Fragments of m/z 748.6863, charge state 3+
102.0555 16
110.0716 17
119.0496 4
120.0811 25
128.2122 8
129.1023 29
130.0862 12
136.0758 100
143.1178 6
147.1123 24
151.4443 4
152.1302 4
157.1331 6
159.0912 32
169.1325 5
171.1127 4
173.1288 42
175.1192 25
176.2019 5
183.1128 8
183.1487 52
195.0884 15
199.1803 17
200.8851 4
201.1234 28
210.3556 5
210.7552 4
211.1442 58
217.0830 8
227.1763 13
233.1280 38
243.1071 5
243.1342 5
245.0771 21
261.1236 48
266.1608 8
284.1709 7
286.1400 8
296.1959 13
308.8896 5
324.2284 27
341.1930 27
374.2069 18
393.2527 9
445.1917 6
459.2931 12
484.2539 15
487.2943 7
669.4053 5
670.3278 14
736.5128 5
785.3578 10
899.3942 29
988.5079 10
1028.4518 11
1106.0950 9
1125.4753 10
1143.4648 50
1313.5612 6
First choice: YPIISIEDGLDENDWE[Methyl]GHK (strong)
Elemental formula: C100H146N24O35
Precursor mass error: -0.5 ppm
Matched intensity: 86%
Precursor neutral mass: 2243.037 Da
Residues the ladder does not order: Y1-P2, S5-D8
Fragment annotation: 102.0555 = E immonium, 110.0716 = H immonium, 129.1023 = y1-H2O, 130.0862 = y1-NH3, 136.0758 = Y immonium, 143.1178 = int GL-CO, 147.1123 = y1, 159.0912 = W immonium, 171.1127 = int GL, 173.1288 = int IS-CO, 183.1128 = int IS-H2O, 183.1487 = int PI-CO, 195.0884 = int GH, 199.1803 = int II-CO, 201.1234 = int IS, 211.1442 = int PI, 217.0830 = int ED-CO, 227.1763 = int II, 233.1280 = a2, 243.1342 = int IE, 245.0771 = int ED, 261.1236 = b2, 266.1608 = y2-H2O, 284.1709 = y2, 286.1400 = int DGL, 324.2284 = int PII, 341.1930 = y3, 374.2069 = b3, 445.1917 = int SIED, 459.2931 = a4, 484.2539 = y4, 487.2943 = b4, 669.4053 = b6-H2O, 670.3278 = y5, 785.3578 = y6, 899.3942 = y7, 988.5079 = b9, 1028.4518 = y8, 1125.4753 = y9-H2O, 1143.4648 = y9, 1313.5612 = y11

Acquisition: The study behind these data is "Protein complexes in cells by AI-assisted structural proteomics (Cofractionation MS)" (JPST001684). Origin (species): Bacillus subtilis subsp. subtilis str. 168. Proteolysis: trypsin. Instrument for these spectra: Q Exactive.